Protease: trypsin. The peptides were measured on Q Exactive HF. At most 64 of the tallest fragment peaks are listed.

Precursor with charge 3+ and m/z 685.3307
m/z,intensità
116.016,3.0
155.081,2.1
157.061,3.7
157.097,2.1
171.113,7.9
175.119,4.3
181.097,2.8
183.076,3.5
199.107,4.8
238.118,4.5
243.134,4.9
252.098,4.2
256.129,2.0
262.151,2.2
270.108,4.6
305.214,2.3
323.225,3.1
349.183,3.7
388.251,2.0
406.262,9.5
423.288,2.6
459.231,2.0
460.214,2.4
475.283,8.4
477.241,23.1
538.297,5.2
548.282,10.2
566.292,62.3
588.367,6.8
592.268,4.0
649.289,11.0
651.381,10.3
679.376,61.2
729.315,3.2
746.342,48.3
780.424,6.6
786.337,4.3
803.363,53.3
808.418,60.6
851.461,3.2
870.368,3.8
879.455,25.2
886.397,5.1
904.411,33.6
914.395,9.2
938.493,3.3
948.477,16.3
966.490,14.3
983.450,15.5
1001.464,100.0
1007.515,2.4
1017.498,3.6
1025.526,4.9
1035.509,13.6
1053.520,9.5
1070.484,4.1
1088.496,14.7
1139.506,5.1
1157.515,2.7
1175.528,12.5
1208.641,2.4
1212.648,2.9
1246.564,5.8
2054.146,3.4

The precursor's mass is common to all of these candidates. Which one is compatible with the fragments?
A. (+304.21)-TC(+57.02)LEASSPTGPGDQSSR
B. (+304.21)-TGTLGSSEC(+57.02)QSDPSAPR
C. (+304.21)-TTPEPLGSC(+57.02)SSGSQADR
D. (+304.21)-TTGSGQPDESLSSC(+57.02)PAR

Which one? A, (+304.21)-TC(+57.02)LEASSPTGPGDQSSR. Matched b and y fragment ions: 20 for A, 2 for B, 3 for C and 2 for D.

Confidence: very high, 99%
Explained peaks: internal GP 155.081 | internal PT-CO 171.113 | y1 175.119 | internal PT-H2O 181.097 | internal PT 199.107 | internal PTG-H2O 238.118 | internal LE 243.134 | internal PTG 256.129 | y2 262.151 | internal PGD 270.108 | tag ion 305.214 | y3 349.183 | b1 406.262 | y4-H2O 459.231 | y4-NH3 460.214 | y4 477.241 | a2 538.297 | b2-H2O 548.282 | b2 566.292 | y5 592.268 | y6 649.289 | a3 651.381 | b3 679.376 | y7-NH3 729.315 | y7 746.342 | a4 780.424 | y8-NH3 786.337 | y8 803.363 | b4 808.418 | a5 851.461 | b5 879.455 | y9-H2O 886.397 | y9 904.411 | a6 938.493 | b6-H2O 948.477 | b6 966.490 | y10-H2O 983.450 | y10 1001.464 | a7 1025.526 | b7-H2O 1035.509 | b7 1053.520 | y11-H2O 1070.484 | y11 1088.496 | y12-H2O 1157.515 | y12 1175.528 | y13 1246.564